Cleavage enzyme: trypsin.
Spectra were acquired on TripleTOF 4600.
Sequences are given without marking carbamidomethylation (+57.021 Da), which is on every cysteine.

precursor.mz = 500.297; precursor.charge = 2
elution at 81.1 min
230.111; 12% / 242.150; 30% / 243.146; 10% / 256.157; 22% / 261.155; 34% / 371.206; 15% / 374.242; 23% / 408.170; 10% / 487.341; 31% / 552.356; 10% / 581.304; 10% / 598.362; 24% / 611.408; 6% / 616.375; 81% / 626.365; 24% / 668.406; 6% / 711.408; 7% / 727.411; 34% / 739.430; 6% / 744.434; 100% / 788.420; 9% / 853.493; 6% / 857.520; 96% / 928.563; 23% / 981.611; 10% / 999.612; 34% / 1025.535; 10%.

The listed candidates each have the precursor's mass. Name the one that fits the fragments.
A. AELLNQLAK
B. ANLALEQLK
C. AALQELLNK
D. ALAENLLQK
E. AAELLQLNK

Which one? C, AALQELLNK. Tally of matched b and y ions: 2 for A, 2 for B, 8 for C, 3 for D and 6 for E.

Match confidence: 0.99
Annotated peaks:
744.434 → y6
857.520 → y7
616.375 → y5
727.411 → y6-NH3
261.155 → y2
598.362 → y5-H2O
626.365 → b6
374.242 → y3
928.563 → y8
739.430 → b7
853.493 → b8